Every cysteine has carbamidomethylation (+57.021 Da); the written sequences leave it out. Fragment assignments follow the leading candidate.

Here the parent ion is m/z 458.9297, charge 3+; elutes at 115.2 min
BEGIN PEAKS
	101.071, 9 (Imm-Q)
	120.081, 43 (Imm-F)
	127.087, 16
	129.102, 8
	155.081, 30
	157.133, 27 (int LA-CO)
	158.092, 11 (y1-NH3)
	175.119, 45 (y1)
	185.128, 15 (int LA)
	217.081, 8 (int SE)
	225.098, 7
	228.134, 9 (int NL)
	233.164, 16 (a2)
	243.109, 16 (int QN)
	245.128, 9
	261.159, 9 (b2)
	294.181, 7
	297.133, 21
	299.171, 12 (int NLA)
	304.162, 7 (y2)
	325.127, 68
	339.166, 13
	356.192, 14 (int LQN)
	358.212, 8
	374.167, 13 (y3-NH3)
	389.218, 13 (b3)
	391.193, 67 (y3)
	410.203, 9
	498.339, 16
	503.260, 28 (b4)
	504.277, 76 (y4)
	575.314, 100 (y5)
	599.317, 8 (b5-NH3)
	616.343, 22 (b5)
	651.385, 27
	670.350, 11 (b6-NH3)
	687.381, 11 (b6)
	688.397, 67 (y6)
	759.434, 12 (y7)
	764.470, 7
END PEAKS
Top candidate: FLQNLALALSER
Confidence: 0.99
Modified residues: none
Theoretical neutral mass: 1373.7667 Da
Error: +0.4 ppm
Explained intensity: 73%
Bonds covered: 10 of 11
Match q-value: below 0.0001
Source protein: Globin domain-containing protein (LOC127357144, A0A8P4KR17)
Position in protein: 144-155
Species: Dicentrarchus labrax
Residues the ladder does not order: F1-L2

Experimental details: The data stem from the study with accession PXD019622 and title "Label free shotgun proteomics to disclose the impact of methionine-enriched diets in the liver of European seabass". The sample derives from Dicentrarchus labrax. The sample: material: liver; time: 85 days of feeding. Digest: trypsin. MS/MS acquired on Q Exactive.